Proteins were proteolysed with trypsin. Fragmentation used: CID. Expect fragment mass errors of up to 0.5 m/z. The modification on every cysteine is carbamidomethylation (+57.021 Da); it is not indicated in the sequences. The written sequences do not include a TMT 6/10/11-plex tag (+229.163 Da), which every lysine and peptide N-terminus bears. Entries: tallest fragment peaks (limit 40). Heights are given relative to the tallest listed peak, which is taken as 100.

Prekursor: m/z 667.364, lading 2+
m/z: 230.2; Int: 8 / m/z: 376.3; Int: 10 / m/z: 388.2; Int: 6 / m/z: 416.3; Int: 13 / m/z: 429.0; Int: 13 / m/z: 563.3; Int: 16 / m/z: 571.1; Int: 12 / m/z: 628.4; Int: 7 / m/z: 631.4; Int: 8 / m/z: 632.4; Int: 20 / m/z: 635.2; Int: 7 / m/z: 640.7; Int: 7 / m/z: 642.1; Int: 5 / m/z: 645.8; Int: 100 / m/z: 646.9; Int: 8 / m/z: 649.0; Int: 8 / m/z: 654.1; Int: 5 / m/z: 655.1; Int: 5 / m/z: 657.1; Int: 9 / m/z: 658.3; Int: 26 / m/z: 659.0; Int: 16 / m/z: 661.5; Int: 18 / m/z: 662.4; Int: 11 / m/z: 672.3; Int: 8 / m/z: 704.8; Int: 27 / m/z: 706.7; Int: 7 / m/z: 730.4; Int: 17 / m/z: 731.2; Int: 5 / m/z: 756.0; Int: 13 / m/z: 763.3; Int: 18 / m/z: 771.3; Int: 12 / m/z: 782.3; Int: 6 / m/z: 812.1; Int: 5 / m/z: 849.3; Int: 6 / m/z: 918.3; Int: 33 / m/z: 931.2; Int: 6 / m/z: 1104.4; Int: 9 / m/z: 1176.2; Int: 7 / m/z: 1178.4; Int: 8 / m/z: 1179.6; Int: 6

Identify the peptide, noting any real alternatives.
WFVTPANNR (0.99)

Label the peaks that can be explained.
571.1  y5
672.3  y6
771.3  y7
918.3  y8
416.3  b1
563.3  b2
763.3  b4
654.1  y6-H2O
388.2  a1
658.3  parent-H2O^2

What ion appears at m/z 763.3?
Assignment for m/z 763.3: b4, i.e. the first 4 residues (WFVT), charge 1+.